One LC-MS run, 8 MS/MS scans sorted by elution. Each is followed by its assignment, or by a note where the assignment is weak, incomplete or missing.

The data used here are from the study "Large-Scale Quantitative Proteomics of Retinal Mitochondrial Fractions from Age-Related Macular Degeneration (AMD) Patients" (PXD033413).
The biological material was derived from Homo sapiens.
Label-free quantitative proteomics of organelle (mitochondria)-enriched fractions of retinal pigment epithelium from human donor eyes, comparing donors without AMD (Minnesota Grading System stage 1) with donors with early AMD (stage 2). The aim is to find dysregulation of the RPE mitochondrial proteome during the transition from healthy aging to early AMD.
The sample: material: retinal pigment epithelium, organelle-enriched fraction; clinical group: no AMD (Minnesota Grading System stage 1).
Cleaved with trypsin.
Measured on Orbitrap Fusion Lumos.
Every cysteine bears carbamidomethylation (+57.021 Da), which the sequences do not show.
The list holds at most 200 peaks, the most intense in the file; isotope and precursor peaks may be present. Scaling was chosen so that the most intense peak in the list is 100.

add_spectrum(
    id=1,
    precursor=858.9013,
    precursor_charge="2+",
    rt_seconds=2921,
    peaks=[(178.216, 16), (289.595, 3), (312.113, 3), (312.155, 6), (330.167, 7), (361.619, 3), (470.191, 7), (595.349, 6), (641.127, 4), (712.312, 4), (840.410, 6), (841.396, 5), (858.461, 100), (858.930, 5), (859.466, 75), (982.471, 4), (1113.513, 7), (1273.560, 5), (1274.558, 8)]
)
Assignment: ISEICMEEEPTHLK with an M+1 precursor (prob. 90%)
Neutral mass: 1715.788 Da (M+1 peak)
Assigned peaks:
312.155  b3-H2O
330.167  b3
595.349  y5
982.471  y8
1113.513  y9

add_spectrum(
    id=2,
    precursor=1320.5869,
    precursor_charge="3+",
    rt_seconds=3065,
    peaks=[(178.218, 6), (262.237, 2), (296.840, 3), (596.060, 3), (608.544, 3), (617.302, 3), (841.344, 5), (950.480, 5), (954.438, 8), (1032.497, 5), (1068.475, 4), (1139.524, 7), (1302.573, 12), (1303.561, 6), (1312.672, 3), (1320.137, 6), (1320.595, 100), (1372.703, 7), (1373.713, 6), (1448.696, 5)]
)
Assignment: LDPRLYEGSHADYYSLCSSVSPASYLSDSSESTASR with an M+2 precursor (prob. 60%); alternatively another sequence or form (prob. 40%)
Neutral mass: 3958.739 Da (M+2 peak)
Assigned peaks:
1139.524  y11
1302.573  y12

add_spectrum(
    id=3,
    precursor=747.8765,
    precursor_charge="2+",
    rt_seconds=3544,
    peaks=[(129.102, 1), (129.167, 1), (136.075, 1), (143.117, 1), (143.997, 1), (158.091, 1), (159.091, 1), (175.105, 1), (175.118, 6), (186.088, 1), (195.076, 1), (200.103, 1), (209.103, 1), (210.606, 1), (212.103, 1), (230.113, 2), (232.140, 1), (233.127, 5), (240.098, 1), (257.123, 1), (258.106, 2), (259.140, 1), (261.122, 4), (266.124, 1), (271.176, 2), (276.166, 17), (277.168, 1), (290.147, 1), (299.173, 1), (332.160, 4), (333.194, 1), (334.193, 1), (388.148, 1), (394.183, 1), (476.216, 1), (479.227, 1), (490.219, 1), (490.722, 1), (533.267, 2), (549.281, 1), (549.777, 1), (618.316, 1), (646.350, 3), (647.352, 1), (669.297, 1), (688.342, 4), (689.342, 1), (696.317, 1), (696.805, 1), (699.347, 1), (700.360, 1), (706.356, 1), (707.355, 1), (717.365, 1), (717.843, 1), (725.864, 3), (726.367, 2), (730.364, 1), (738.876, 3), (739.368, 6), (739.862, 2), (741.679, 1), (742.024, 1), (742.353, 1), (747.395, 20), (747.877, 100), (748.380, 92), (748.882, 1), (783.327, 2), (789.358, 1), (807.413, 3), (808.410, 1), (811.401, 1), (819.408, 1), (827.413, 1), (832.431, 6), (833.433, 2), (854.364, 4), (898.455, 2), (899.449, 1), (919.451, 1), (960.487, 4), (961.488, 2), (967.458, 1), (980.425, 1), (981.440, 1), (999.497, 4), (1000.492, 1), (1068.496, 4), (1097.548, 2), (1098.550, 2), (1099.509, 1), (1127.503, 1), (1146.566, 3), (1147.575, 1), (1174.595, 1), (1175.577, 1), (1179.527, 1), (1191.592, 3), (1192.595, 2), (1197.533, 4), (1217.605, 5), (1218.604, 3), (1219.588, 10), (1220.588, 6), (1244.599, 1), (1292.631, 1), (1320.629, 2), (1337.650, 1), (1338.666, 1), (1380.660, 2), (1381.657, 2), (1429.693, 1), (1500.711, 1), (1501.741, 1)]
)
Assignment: PYAFTARPWETR (prob. 99%)
Neutral mass: 1493.738 Da
Assigned peaks:
136.075  immonium Y
158.091  y1-NH3
159.091  immonium W
175.118  y1
233.127  a2
259.140  y2-NH3
261.122  b2
276.166  y2
277.168  y2 isotope
332.160  b3
479.227  b4
688.342  y5
689.342  y5 isotope
699.347  y11++
738.876  p-H2O++
739.368  p-NH3++
739.862  p-NH3++ isotope
747.877  p++
748.380  p++ isotope
748.882  p++ 2nd isotope
807.413  b7
808.410  b7 isotope
827.413  y6-NH3
898.455  y7-NH3
999.497  y8-NH3
1000.492  y8-NH3 isotope
1146.566  y9-NH3
1147.575  y9-NH3 isotope
1191.592  a10
1192.595  a10 isotope
1217.605  y10-NH3
1218.604  y10-NH3 isotope
1219.588  b10
1220.588  b10 isotope
1292.631  a11
1320.629  b11
1380.660  y11-NH3
1381.657  y11-NH3 isotope

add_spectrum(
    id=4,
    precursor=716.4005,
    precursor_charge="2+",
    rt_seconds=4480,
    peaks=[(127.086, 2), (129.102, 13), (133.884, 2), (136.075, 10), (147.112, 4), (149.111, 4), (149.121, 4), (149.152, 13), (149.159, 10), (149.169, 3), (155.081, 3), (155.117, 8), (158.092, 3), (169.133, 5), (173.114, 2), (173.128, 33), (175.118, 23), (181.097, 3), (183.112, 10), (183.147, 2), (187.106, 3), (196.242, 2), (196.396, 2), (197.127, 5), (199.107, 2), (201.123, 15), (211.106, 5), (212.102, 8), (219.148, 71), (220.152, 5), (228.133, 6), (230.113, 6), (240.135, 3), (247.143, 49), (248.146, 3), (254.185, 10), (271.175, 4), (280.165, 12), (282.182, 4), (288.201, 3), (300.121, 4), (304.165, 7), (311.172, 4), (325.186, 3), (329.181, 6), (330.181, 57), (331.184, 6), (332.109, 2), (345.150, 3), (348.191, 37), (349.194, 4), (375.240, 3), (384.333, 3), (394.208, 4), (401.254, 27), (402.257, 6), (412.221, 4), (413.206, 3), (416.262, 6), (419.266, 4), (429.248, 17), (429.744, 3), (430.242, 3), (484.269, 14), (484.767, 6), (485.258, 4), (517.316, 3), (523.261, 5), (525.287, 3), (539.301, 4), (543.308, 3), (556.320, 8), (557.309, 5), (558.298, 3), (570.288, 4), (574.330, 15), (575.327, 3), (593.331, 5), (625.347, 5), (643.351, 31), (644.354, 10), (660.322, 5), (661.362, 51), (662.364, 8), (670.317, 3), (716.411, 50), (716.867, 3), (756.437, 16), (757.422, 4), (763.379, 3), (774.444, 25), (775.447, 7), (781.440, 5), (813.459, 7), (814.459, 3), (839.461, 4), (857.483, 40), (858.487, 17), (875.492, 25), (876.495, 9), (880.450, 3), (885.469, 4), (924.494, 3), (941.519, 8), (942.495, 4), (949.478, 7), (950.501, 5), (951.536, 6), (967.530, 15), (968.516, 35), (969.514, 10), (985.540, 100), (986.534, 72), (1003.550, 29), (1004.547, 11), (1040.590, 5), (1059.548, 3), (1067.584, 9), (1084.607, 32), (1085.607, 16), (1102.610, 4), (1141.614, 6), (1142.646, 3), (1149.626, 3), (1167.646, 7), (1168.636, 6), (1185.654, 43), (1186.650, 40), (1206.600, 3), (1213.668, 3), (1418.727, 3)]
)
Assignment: FVTVQT(-18.01)ISGTGALR (prob. 70%); alternatively another sequence or form (prob. 30%)
Neutral mass: 1430.786 Da
Assigned peaks:
158.092  y1-NH3
169.133  int T(-18.01)I-CO
173.128  int VT-CO
175.118  y1
183.112  int VT-H2O
197.127  int T(-18.01)I
201.123  int VT
212.102  int QT(-18.01)
219.148  a2
220.152  a2 isotope
228.133  int VQ
230.113  int TGA
247.143  b2
248.146  b2 isotope
271.175  y2-NH3
288.201  y2
311.172  int VQT(-18.01)
325.186  int QT(-18.01)I
329.181  int TVQ
330.181  b3-H2O
331.184  b3-H2O isotope
348.191  b3
349.194  b3 isotope
412.221  int TVQT(-18.01)
416.262  y4
429.248  y9++
484.269  y10-H2O++
484.767  y10-H2O++ isotope
556.320  y6-H2O
557.309  b5-H2O
574.330  y6
593.331  y12++
643.351  y7-H2O
644.354  y7-H2O isotope
661.362  y7
662.364  y7 isotope
756.437  y8-H2O
757.422  y8-NH3
774.444  y8
775.447  y8 isotope
857.483  y9
858.487  y9 isotope
967.530  y10-H2O
968.516  y10-NH3
969.514  y10-NH3 isotope
985.540  y10
1067.584  y11-NH3
1084.607  y11
1085.607  y11 isotope
1167.646  y12-H2O
1185.654  y12
1186.650  y12 isotope

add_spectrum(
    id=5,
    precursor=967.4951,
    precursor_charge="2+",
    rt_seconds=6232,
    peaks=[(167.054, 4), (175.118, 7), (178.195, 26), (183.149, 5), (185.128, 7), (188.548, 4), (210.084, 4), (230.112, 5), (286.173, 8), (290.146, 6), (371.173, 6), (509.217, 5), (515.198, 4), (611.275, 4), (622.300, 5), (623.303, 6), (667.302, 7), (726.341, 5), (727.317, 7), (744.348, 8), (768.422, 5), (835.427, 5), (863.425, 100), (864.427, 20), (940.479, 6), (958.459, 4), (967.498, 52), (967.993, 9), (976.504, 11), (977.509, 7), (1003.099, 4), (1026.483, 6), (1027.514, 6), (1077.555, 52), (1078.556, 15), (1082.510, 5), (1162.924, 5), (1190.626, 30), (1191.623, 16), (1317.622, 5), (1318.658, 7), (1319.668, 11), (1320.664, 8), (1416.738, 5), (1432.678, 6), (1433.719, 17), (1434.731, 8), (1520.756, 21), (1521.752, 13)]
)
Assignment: LATQSNEITIPVTFES(+27.99)R (prob. 85%); alternatively another sequence or form (prob. 15%)
Neutral mass: 1932.976 Da
Assigned peaks:
175.118  y1
185.128  b2
230.112  int TQ
286.173  b3
290.146  y2
667.302  y5
726.341  b7-H2O
727.317  b7-NH3
744.348  b7
863.425  y7
864.427  y7 isotope
940.479  b9-H2O
967.498  p++
967.993  p++ isotope
976.504  y8
977.509  y8 isotope
1077.555  y9
1078.556  y9 isotope
1190.626  y10
1191.623  y10 isotope
1319.668  y11
1320.664  y11 isotope
1433.719  y12
1434.731  y12 isotope
1520.756  y13
1521.752  y13 isotope

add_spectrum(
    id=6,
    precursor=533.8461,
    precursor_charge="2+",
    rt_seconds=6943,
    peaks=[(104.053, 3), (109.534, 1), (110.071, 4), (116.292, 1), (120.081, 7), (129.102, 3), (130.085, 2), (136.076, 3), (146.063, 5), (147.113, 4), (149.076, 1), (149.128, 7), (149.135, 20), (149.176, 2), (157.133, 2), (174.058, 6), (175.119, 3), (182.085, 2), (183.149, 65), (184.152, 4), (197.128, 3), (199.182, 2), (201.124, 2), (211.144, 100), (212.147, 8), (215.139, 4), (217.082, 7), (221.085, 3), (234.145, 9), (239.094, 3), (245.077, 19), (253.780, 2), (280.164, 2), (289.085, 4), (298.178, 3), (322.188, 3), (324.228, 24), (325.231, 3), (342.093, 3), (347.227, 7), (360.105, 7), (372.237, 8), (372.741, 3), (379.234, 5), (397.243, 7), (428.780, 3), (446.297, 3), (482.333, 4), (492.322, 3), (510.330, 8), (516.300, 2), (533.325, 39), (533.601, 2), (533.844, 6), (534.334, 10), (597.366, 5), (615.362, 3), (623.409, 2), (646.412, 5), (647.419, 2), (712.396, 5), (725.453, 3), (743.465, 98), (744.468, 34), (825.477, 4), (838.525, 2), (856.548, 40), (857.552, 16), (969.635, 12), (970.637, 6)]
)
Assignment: PLLPLSVLSK (prob. 99%)
Neutral mass: 1065.678 Da
Assigned peaks:
129.102  y1-H2O
130.085  y1-NH3
147.113  y1
183.149  a2
184.152  a2 isotope
201.124  int LS
211.144  b2
212.147  b2 isotope
234.145  y2
280.164  int PLS-H2O
298.178  int PLS
324.228  b3
325.231  b3 isotope
347.227  y3
372.237  y7++
372.741  y7++ isotope
397.243  int PLSV
428.780  y8++
446.297  y4
510.330  int PLSVL
516.300  y5-NH3
533.844  p++
646.412  y6
647.419  y6 isotope
725.453  y7-H2O
743.465  y7
744.468  y7 isotope
856.548  y8
857.552  y8 isotope
969.635  y9
970.637  y9 isotope

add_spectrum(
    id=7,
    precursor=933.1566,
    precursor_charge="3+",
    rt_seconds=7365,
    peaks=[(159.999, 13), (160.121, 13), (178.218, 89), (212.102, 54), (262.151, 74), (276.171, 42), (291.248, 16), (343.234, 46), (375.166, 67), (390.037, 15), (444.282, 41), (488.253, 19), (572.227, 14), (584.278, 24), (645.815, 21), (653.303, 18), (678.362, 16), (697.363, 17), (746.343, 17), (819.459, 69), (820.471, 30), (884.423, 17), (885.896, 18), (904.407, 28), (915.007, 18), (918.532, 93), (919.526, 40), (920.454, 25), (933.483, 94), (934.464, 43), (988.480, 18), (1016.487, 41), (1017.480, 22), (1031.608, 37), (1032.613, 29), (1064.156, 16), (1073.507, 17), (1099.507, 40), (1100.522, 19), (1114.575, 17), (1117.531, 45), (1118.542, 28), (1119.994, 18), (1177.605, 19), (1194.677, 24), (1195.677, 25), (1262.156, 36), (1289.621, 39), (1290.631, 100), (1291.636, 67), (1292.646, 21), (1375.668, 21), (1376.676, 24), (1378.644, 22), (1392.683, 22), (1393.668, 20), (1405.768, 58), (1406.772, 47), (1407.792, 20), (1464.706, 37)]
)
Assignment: FKPS(+27.99)YVHSFGLTPNYIVFVETPVK (prob. 25%); alternatively FKPSYVHS(+27.99)FGLTPNYIVFVETPVK (prob. 10%); alternatively another sequence or form (prob. 65%)
The doubt is over which residue is modified.
Neutral mass: 2796.448 Da
Assigned peaks for the first candidate:
276.171  b2
343.234  y3
375.166  int PNY
444.282  y4
488.253  b4
819.459  y7
918.532  y8
1031.608  y9
1032.613  y9 isotope
1177.605  b20++
1194.677  y10
1195.677  y10 isotope
1375.668  b12-NH3
1376.676  b12-NH3 isotope
1392.683  b12
1405.768  y12
1406.772  y12 isotope

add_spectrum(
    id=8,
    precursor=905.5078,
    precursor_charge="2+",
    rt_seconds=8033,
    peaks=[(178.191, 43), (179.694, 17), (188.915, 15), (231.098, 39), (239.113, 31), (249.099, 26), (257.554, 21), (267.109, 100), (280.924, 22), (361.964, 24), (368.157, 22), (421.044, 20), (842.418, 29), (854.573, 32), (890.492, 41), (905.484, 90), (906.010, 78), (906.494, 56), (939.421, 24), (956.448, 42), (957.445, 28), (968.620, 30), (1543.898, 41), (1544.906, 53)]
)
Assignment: HETFVDINPLTGIILK (prob. 90%)
Neutral mass: 1809.001 Da
Assigned peaks:
231.098  int ET
239.113  a2
249.099  b2-H2O
267.109  b2
368.157  b3
854.573  y8
939.421  b8-NH3
956.448  b8
957.445  b8 isotope
968.620  y9
1543.898  y14
1544.906  y14 isotope